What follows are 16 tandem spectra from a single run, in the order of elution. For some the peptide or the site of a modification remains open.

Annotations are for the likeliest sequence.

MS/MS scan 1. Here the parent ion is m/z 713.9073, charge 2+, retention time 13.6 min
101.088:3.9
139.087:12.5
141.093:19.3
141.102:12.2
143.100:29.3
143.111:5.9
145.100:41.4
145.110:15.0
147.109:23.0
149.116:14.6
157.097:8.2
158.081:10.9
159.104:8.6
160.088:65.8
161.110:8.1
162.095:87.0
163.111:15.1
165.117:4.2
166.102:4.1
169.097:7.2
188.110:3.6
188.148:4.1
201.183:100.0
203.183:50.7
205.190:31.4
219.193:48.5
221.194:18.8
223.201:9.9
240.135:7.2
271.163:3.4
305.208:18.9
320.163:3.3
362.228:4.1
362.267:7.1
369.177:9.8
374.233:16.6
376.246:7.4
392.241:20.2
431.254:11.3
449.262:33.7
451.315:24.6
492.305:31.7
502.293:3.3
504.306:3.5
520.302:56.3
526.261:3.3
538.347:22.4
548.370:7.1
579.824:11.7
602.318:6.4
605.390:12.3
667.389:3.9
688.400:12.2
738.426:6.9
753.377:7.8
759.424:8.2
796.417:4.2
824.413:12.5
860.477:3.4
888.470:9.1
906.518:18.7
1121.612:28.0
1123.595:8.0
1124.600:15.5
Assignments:
y1 +K[+304.2054]	451.315
y2 +S	538.347
y3 +E	667.389
y4 +A	738.426
y6 +PA	906.518
b1 +[+304.2054]-S	392.241
b2 +G	449.262
b3 +A	520.302
b5 +PA	688.400
b6 +A	759.424
b7 +E	888.470
b2-18	431.254
b3-18	502.293
a3	492.305
a7	860.477
int(APA)	240.135
int(PAAE)	369.177
Candidates:
1. [+304.2054]-SGAPAAESK[+304.2054] selected as M+1	99%
Mods: an iTRAQ 8-plex tag on the N-terminus and an iTRAQ 8-plex tag on K9
Chemical formula: C47[13C]14H104N16[15N]2O20
Backbone bonds with an ion: 7 of 8
Neutral mass: 1425.800 Da (M+1 peak)

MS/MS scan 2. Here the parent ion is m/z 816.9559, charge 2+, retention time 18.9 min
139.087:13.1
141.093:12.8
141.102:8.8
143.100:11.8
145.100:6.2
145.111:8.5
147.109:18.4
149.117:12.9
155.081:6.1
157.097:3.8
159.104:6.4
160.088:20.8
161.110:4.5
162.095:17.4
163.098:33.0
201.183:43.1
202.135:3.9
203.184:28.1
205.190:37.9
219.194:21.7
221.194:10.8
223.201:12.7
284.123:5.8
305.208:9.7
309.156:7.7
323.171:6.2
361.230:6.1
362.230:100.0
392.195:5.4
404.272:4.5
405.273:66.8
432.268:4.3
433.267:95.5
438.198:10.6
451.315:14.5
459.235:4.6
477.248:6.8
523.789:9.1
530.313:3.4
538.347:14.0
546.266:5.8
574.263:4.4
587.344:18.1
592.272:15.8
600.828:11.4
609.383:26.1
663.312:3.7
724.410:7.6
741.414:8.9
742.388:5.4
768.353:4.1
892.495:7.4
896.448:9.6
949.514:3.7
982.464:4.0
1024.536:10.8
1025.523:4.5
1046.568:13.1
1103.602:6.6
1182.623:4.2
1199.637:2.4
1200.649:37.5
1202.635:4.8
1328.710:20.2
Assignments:
y1 +K[+304.2054]	451.315
y2 +S	538.347
y3 +A	609.383
y4 +D	724.410
y6 +PA	892.495
y7 +G	949.514
y8 +P	1046.568
y8(2+)	523.789
y9 +G	1103.602
y10 +P	1200.649
y10(2+)	600.828
b1 +[+304.2054]-G	362.230
b2 +A	433.267
b3 +P	530.313
b4 +G	587.344
b6 +PG	741.414
b9 +PAD	1024.536
y10-18	1182.623
a2	405.273
int(PG)	155.081
int(PAD)	284.123
int(PGPG)	309.156
int(APGP)	323.171
int(PGPAD)	438.198
intact tag	305.208
Candidates:
1. [+304.2054]-GAPGPGPADASK[+304.2054]	99%
Mods: an iTRAQ 8-plex tag on the N-terminus and an iTRAQ 8-plex tag on K12
Chemical formula: C57[13C]14H117N19[15N]2O22
Backbone bonds with an ion: 10 of 11
Neutral mass: 1631.897 Da

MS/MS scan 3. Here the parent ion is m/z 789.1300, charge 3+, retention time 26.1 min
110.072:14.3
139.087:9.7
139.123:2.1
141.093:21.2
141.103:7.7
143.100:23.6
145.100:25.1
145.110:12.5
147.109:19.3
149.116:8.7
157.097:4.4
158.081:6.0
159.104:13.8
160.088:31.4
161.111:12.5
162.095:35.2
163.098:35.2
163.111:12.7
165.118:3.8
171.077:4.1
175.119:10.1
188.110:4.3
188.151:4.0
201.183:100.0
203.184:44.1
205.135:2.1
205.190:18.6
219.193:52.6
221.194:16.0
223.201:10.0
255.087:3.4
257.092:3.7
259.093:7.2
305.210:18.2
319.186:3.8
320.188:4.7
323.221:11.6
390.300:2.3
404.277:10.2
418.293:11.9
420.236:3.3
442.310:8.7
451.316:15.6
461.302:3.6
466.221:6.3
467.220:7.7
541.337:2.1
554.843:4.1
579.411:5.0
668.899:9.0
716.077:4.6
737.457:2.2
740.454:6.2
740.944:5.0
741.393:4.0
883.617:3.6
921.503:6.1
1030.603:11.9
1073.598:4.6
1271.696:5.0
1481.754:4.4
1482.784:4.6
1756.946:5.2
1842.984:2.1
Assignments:
y1 +K[+304.2054]	451.316
y2 +K[+304.2054]	883.617
y2(2+)	442.310
b1 +[+304.2054]-L	418.293
b4(2+) +K[+304.2054]EE	554.843
b7(2+) +EED	741.393
a1	390.300
intact tag	305.210
Candidates:
1. [+304.2054]-LK[+304.2054]EEEEDK[+304.2054]K[+304.2054] selected as M+1	25%
Neutral mass: 2364.368 Da (M+1 peak)

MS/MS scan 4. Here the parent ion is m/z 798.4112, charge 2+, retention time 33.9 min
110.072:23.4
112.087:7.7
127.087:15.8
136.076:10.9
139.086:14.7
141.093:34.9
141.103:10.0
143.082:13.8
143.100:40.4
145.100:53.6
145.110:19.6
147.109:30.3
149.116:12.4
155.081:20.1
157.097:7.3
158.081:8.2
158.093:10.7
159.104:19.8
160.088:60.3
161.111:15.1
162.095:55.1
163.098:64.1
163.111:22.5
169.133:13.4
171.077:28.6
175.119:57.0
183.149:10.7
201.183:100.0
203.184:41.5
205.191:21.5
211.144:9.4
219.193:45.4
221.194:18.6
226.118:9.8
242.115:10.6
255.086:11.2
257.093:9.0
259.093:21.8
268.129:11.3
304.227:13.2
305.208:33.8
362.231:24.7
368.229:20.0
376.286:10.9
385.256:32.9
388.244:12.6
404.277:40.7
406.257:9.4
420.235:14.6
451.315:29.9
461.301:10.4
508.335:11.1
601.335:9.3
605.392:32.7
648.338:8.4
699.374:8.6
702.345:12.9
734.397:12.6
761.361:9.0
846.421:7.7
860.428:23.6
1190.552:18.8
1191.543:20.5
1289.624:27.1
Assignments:
y1 +R	175.119
y3 +PL	385.256
y5 +SE	601.335
y6 +C[+57.0215]	761.361
y7 +V	860.428
y10 +TND	1190.552
b1 +[+304.2054]-V	404.277
b4 +TND	734.397
y1-17	158.093
y3-17	368.229
a1	376.286
immonium R-17	112.087
Candidates:
1. [+304.2054]-VTNDVC[+57.0215]SEPLR selected as M+2	99%
Mods: an iTRAQ 8-plex tag on the N-terminus and carbamidomethylation on C6
Chemical formula: C59[13C]7H112N19[15N]O23S
Backbone bonds with an ion: 6 of 10
Neutral mass: 1594.808 Da (M+2 peak)

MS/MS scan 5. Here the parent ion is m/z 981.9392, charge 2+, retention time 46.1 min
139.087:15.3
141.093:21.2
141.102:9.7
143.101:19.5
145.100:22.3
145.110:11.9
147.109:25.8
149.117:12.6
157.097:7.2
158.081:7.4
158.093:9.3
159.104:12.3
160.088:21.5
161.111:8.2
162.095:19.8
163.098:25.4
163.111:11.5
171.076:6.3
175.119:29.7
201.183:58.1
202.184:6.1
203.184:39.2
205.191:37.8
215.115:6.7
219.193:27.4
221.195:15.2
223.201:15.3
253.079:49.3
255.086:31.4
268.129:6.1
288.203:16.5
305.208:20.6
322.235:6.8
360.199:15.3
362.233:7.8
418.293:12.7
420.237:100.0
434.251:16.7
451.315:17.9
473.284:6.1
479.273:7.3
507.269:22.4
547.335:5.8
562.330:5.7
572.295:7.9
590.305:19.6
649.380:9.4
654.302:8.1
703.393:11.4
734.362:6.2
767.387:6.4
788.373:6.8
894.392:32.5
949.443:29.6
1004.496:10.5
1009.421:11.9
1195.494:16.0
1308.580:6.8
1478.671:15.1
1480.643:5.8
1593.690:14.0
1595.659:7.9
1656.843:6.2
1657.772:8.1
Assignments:
y1 +R	175.119
y4 +GAG	360.199
y5 +I	473.284
y7 +TC[+57.0215]	734.362
y8 +C[+57.0215]	894.392
y9 +D	1009.421
y10 +W	1195.494
y11 +I	1308.580
b1 +[+304.2054]-D	420.237
b2 +S	507.269
b3 +M[+15.9949]	654.302
b4 +I	767.387
y1-17	158.093
y2-17	215.115
b3-64	590.305
b4-64	703.393
b6-64	1004.496
a2	479.273
prec-64(2+)	949.443
Candidates:
1. [+304.2054]-DSM[+15.9949]IWDC[+57.0215]TC[+57.0215]IGAGR selected as M+1	99%
Mods: an iTRAQ 8-plex tag on the N-terminus, oxidation on M3, carbamidomethylation on C7 and carbamidomethylation on C9
Chemical formula: C73[13C]7H128N23[15N]O27S3
Backbone bonds with an ion: 10 of 13
Neutral mass: 1961.864 Da (M+1 peak)

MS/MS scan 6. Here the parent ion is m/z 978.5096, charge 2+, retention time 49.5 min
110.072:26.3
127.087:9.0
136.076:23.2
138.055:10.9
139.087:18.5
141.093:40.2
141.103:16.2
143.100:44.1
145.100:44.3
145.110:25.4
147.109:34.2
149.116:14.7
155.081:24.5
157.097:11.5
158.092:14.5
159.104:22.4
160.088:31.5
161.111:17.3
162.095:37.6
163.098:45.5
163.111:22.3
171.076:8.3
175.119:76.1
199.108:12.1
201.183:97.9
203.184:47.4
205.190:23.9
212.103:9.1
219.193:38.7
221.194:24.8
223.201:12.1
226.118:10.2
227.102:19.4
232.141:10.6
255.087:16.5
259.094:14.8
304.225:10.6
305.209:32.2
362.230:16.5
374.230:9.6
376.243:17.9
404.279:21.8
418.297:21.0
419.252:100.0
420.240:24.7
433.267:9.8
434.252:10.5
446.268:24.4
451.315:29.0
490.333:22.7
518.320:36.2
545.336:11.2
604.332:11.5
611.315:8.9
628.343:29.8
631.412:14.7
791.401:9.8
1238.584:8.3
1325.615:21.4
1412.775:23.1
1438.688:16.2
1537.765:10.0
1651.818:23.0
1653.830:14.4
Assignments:
y1 +R	175.119
y6	628.343
y7 +Y	791.401
y12	1238.584
y13 +S	1325.615
y14 +L	1438.688
y15 +V	1537.765
b1 +[+304.2054]-N	419.252
b2 +V	518.320
b3 +L	631.412
y1-17	158.092
y6-17	611.315
a2	490.333
immonium Y	136.076
Candidates:
1. [+304.2054]-NVLSGGTTMYPGIADR	90%
Mods: an iTRAQ 8-plex tag on the N-terminus
Chemical formula: C77[13C]7H138N23[15N]O27S
Backbone bonds with an ion: 7 of 15
Neutral mass: 1955.005 Da

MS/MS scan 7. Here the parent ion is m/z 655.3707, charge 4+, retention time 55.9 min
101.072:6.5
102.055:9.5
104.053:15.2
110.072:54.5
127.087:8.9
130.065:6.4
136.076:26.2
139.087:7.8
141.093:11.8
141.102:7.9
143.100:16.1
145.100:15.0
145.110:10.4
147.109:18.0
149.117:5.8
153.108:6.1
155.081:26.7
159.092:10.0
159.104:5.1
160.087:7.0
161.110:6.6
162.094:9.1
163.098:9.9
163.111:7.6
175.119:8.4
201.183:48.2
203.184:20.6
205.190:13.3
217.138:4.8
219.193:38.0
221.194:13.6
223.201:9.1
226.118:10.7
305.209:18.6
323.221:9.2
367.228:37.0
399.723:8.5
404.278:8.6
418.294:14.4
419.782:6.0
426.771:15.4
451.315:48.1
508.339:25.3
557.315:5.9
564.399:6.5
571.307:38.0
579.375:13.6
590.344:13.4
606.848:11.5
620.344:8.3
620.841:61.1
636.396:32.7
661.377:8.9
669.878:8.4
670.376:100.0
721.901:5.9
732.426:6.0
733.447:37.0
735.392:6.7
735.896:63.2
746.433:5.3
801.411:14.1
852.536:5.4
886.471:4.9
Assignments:
y1 +K[+304.2054]	451.315
y2 +G	508.339
y3 +A	579.375
y4 +G	636.396
y5 +P	733.447
y5(2+)	367.228
b2 +[+304.2054]-K[+304.2054]D	852.536
b2(2+)	426.771
b4(2+) +C[+57.0215]E	571.307
b5(2+) +V	620.841
b6(2+) +V	670.376
b7(2+) +M	735.896
b8(2+) +M	801.411
b10(2+) +IG	886.471
int(PG-28)	127.087
int(PG)	155.081
int(PGA)	226.118
immonium E	102.055
immonium M	104.053
intact tag	305.209
Candidates:
1. [+304.2054]-K[+304.2054]DC[+57.0215]EVVMMIGLPGAGK[+304.2054] selected as M+1	99%
Mods: an iTRAQ 8-plex tag on the N-terminus, an iTRAQ 8-plex tag on K1, carbamidomethylation on C3 and an iTRAQ 8-plex tag on K16
Chemical formula: C93[13C]21H197N28[15N]3O31S3
Backbone bonds with an ion: 12 of 15
Neutral mass: 2617.454 Da (M+1 peak)

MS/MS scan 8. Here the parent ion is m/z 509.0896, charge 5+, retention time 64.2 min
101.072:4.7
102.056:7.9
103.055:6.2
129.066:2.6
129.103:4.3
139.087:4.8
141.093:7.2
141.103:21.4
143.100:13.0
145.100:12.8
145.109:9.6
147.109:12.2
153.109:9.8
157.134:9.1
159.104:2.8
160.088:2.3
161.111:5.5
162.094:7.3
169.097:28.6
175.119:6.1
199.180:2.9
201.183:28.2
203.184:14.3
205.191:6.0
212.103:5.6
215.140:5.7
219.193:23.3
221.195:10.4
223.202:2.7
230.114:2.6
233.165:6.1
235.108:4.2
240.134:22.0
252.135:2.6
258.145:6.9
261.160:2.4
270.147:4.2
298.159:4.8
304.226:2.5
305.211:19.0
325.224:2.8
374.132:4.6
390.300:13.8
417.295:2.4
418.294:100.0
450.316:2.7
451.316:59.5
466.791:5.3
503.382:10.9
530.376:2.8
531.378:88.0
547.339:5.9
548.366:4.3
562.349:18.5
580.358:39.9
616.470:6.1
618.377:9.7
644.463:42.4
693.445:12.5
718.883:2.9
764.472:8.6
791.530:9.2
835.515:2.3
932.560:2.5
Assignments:
y1 +K[+304.2054]	451.316
y2 +E	580.358
y3 +I	693.445
y4 +A	764.472
y5 +A	835.515
y6 +P	932.560
y6(2+)	466.791
b1 +[+304.2054]-L	418.294
b2 +L	531.378
b3 +L	644.463
b4 +F	791.530
y2-18	562.349
a1	390.300
a2	503.382
a3	616.470
int(GA)	129.066
int(PA-28)	141.103
int(PA)	169.097
int(GAT-18)	212.103
int(GAT)	230.114
int(LF-28)	233.165
int(FS)	235.108
int(PAA)	240.134
int(LF)	261.160
immonium Q	101.072
immonium E	102.056
intact tag	305.211
Candidates:
1. [+304.2054]-LLLFSDGNSQGATPAAIEK[+304.2054] selected as M+1	98%
Mods: an iTRAQ 8-plex tag on the N-terminus and an iTRAQ 8-plex tag on K19
Chemical formula: C99[13C]14H186N28[15N]2O35
Backbone bonds with an ion: 10 of 18
Neutral mass: 2540.412 Da (M+1 peak)

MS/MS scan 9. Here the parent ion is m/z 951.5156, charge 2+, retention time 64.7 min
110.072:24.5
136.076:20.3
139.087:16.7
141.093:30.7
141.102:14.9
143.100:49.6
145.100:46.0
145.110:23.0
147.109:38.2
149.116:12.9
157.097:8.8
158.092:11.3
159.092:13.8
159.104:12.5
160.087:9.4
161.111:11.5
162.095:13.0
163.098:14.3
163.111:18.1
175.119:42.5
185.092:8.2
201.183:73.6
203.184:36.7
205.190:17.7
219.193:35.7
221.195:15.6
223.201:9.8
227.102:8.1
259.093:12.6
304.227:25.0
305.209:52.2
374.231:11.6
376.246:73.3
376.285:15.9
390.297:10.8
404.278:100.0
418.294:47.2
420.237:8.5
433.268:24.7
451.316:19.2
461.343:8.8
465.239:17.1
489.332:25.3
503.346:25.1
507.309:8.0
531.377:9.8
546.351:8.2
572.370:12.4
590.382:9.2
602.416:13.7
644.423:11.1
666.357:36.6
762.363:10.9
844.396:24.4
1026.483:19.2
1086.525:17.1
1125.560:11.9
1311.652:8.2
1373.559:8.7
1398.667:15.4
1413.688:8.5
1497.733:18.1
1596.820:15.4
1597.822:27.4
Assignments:
y1 +R	175.119
y8	844.396
y10 +LE	1086.525
y13 +LVD	1413.688
b1 +[+304.2054]-A	376.246
b2 +I	489.332
b3 +L	602.416
y1-17	158.092
a2	461.343
intact tag	305.209
Candidates:
1. [+304.2054]-AILVDLEPGTMD[-18.0106]SVR	25%
2. [+304.2054]-AILVDLEPGT[-18.0106]MDSVR	10%
Same sequence; the site is what is uncertain.
Neutral mass: 1901.017 Da

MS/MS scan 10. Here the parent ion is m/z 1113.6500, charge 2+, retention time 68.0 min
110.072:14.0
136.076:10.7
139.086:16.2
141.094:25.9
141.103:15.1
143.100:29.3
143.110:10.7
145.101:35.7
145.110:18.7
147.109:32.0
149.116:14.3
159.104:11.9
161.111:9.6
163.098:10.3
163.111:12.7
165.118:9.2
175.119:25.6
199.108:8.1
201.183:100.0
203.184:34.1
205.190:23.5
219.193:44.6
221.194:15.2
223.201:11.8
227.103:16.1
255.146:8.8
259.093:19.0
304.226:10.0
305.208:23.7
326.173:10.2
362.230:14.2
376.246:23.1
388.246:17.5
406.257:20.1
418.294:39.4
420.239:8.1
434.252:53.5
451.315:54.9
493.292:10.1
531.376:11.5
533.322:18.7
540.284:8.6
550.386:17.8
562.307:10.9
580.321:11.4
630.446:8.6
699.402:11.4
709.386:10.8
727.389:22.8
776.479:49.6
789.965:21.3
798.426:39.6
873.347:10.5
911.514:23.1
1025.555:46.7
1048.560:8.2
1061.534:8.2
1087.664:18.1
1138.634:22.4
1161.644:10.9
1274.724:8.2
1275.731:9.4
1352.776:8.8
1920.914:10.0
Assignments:
y1 +K[+304.2054]	451.315
y2 +V	550.386
y4 +PE	776.479
y7 +PTL	1087.664
b1 +[+304.2054]-T	406.257
b2 +S	493.292
b3 +S	580.321
b4 +F	727.389
b5 +A	798.426
b6 +L	911.514
b7 +N	1025.555
b8 +L	1138.634
b3-18	562.307
b4-18	709.386
intact tag	305.208
Candidates:
1. [+304.2054]-TSSFALNLPTLPEVK[+304.2054] selected as M+1	99%
Mods: an iTRAQ 8-plex tag on the N-terminus and an iTRAQ 8-plex tag on K15
Chemical formula: C88[13C]14H169N23[15N]2O29
Backbone bonds with an ion: 11 of 14
Neutral mass: 2225.285 Da (M+1 peak)

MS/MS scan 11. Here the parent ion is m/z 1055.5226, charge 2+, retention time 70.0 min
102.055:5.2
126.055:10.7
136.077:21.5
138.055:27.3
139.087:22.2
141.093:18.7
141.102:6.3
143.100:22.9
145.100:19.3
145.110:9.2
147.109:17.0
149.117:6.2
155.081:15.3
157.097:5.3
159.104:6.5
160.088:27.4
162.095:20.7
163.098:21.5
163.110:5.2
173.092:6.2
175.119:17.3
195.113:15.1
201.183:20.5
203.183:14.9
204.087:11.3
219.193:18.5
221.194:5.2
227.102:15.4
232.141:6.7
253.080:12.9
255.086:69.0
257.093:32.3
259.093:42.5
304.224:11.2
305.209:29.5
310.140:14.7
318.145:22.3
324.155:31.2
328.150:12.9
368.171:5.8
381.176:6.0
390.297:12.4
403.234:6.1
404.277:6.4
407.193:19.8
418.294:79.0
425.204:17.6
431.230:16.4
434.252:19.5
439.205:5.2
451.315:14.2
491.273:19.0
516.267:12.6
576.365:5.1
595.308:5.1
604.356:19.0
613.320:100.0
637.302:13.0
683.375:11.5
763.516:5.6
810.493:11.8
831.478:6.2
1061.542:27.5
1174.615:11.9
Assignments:
y5	516.267
y6 +P	613.320
b1 +[+304.2054]-E	434.252
b2 +G	491.273
b3 +I	604.356
b5 +LN	831.478
b7 +DD	1061.542
b8 +I	1174.615
y6-18	595.308
a3	576.365
int(PET-18)	310.140
int(PPE)	324.155
int(PET)	328.150
int(PPET)	425.204
immonium E	102.055
immonium Y	136.077
intact tag	305.209
Candidates:
1. [+304.2054]-EGILNDDIYC[+57.0215]PPETAV	99%
Mods: an iTRAQ 8-plex tag on the N-terminus and carbamidomethylation on C10
Chemical formula: C85[13C]7H144N21[15N]O32S
Backbone bonds with an ion: 8 of 15
Neutral mass: 2109.031 Da

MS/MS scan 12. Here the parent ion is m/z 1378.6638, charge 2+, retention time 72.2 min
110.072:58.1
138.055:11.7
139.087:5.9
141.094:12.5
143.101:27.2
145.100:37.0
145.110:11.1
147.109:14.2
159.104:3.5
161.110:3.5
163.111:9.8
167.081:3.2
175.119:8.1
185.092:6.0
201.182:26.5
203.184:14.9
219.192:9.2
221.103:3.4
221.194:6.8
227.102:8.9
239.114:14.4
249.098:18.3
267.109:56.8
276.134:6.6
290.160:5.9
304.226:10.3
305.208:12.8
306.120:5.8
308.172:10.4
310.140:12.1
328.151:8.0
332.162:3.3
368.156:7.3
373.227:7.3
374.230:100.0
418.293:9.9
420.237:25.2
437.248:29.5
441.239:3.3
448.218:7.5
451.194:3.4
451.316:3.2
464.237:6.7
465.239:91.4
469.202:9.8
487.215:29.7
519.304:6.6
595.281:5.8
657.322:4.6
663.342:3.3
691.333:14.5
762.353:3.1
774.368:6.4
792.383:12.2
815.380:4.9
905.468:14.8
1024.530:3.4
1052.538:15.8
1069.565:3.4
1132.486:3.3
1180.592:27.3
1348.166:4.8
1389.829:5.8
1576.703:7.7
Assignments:
y4	487.215
y6 +GI	657.322
y8 +SA	815.380
y11 +GME	1132.486
y15	1576.703
b1 +[+304.2054]-C[+57.0215]	465.239
b3 +PE	691.333
b4 +T	792.383
b5 +L	905.468
b6 +F	1052.538
b7 +Q	1180.592
y4-18	469.202
b4-18	774.368
a1	437.248
a3	663.342
int(GIH)	308.172
int(PET-18)	310.140
int(PET)	328.151
int(HET)	368.156
immonium H	110.072
Candidates:
1. [+304.2054]-C[+57.0215]PETLFQPSFIGMESAGIHETT	90%
Mods: an iTRAQ 8-plex tag on the N-terminus and carbamidomethylation on C1
Chemical formula: C114[13C]7H186N29[15N]O39S2
Backbone bonds with an ion: 10 of 21
Neutral mass: 2755.313 Da

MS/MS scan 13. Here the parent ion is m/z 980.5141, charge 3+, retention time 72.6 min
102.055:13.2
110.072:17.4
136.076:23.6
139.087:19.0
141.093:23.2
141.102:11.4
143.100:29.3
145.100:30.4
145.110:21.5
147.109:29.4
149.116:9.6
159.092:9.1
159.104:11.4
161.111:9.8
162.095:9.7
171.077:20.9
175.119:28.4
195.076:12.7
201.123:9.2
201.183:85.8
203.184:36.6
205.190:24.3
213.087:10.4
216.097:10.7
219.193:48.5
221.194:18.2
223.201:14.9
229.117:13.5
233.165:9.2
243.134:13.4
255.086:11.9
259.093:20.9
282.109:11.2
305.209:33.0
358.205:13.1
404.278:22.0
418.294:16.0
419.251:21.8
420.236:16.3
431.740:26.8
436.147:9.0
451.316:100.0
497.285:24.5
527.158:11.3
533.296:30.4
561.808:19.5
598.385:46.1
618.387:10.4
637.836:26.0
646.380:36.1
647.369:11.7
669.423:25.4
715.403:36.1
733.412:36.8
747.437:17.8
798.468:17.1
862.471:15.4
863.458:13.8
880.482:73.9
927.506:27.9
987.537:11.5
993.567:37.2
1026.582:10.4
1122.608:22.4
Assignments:
y1 +K[+304.2054]	451.316
y2 +F	598.385
y3 +A	669.423
y4 +E	798.468
y5 +E	927.506
y6 +V	1026.582
b1 +[+304.2054]-N	419.251
b2 +N	533.296
b3 +L	646.380
b4 +S	733.412
b5 +F	880.482
b6 +I	993.567
b7 +E	1122.608
y7-18(2+)	561.808
b4-18	715.403
b5-18	862.471
b5-17	863.458
a3	618.387
immonium E	102.055
Candidates:
1. [+304.2054]-NNLSFIETSALDSTNVEEAFK[+304.2054] selected as M+2	95%
Mods: an iTRAQ 8-plex tag on the N-terminus and an iTRAQ 8-plex tag on K21
Chemical formula: C115[13C]14H205N31[15N]2O44
Backbone bonds with an ion: 13 of 20
Neutral mass: 2938.520 Da (M+2 peak)

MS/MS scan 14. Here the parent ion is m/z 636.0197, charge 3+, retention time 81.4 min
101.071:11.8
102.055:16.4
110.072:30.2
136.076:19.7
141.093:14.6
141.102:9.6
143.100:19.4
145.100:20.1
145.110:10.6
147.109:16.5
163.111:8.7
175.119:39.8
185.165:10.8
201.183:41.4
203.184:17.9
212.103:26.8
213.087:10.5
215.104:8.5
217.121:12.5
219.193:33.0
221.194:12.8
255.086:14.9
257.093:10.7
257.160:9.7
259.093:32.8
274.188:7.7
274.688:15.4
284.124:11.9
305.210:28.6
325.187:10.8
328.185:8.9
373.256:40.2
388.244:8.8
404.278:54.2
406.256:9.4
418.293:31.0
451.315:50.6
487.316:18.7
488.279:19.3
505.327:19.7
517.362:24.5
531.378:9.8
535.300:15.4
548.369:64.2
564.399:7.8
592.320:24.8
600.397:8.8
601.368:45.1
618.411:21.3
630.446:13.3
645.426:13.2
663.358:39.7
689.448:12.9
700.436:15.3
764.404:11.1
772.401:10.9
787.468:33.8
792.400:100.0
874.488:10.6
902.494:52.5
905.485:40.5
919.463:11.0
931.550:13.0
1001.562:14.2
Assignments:
y1 +R	175.119
y2 +V	274.188
y3 +V	373.256
y4 +D	488.279
y5 +L	601.368
y6 +V	700.436
y7 +S	787.468
y8 +D	902.494
y9 +V	1001.562
b1 +[+304.2054]-T	406.256
b2 +E	535.300
b3 +G	592.320
b4 +A	663.358
b5 +E	792.400
b6 +L	905.485
y2-17	257.160
a5	764.404
int(LVD)	328.185
immonium E	102.055
intact tag	305.210
Candidates:
1. [+304.2054]-TEGAELVDSVLDVVR	99%
Mods: an iTRAQ 8-plex tag on the N-terminus
Chemical formula: C75[13C]7H140N21[15N]O29
Backbone bonds with an ion: 14 of 14
Neutral mass: 1905.037 Da

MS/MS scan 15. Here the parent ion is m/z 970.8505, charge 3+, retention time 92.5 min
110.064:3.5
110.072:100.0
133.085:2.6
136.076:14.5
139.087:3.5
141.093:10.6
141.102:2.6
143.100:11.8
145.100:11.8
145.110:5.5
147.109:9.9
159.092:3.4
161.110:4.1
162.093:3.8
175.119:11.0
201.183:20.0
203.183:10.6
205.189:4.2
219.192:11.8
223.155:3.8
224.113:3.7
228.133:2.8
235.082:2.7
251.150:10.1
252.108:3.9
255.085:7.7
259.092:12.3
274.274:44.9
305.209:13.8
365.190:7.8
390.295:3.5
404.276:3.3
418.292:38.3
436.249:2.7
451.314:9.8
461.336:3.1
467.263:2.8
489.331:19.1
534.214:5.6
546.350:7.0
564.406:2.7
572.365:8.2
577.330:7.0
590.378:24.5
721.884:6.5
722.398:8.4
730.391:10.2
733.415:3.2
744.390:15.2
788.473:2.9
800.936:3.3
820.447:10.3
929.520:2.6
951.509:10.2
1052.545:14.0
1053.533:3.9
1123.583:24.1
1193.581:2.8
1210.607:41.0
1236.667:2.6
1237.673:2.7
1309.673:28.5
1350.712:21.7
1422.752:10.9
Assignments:
y1 +R	175.119
y5	577.330
y7 +GV	733.415
y8 +S	820.447
y10 +TM	1052.545
y12 +SA	1210.607
y13 +V	1309.673
y14 +L	1422.752
b1 +[+304.2054]-L	418.292
b2 +A	489.331
b3 +T	590.378
b5 +PT	788.473
b8 +YGD	1123.583
b9 +L	1236.667
b10 +N	1350.712
b11(2+) +H	744.390
b12(2+) +L	800.936
y12-17	1193.581
b3-18	572.365
a1	390.295
a2	461.336
int(HL-28)	223.155
int(NH-28)	224.113
int(LN)	228.133
int(HL)	251.150
int(NH)	252.108
int(LNH)	365.190
int(PTYGD)	534.214
immonium H	110.072
immonium Y	136.076
intact tag	305.209
b9 13C	1237.673
Candidates:
1. [+304.2054]-LATPTYGDLNHLVSATMSGVTTSLR selected as M+1	99%
Mods: an iTRAQ 8-plex tag on the N-terminus
Chemical formula: C119[13C]7H209N34[15N]O41S
Backbone bonds with an ion: 15 of 24
Neutral mass: 2909.530 Da (M+1 peak)

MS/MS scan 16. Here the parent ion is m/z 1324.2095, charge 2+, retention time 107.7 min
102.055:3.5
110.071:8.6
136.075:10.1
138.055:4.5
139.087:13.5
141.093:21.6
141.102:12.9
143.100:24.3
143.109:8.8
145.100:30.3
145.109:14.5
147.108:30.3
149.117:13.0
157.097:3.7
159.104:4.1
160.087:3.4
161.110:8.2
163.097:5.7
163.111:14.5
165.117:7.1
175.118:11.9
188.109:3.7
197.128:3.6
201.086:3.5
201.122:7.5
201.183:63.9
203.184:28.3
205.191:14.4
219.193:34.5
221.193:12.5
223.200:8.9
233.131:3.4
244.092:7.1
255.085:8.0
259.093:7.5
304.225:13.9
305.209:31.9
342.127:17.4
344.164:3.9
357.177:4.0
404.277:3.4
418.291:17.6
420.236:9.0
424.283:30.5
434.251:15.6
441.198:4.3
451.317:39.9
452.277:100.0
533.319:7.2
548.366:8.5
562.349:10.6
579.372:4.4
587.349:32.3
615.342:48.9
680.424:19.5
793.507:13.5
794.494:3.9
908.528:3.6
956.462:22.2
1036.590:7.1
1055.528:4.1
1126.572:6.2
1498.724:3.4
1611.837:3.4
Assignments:
y1 +K[+304.2054]	451.317
y2 +Q	579.372
y3 +T	680.424
y4 +I	793.507
y5 +D	908.528
y6 +Q	1036.590
b1 +[+304.2054]-F	452.277
b2 +Y	615.342
b5 +PED	956.462
b6 +V	1055.528
b7 +A	1126.572
y2-17	562.349
a1	424.283
a2	587.349
int(PED)	342.127
int(IQD)	357.177
int(PEDV)	441.198
immonium E	102.055
immonium Y	136.075
intact tag	305.209
Candidates:
1. [+304.2054]-FYPEDVAEELIQDITQK[+304.2054] selected as M+1	99%
Mods: an iTRAQ 8-plex tag on the N-terminus and an iTRAQ 8-plex tag on K17
Chemical formula: C106[13C]14H188N26[15N]2O38
Backbone bonds with an ion: 11 of 16
Neutral mass: 2646.404 Da (M+1 peak)

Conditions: Organism(s): Homo sapiens. The study looks for proteins that differ in uterosacral ligament connective tissue between women with pelvic organ prolapse and control women. Tissue from four prolapse patients and four controls was labelled with iTRAQ, and the labelled samples were pooled and analysed together; candidates were checked by western blot. Conditions of this sample: material: uterosacral ligament connective tissue. The proteins had been digested by trypsin. Acquisition instrument: Q Exactive.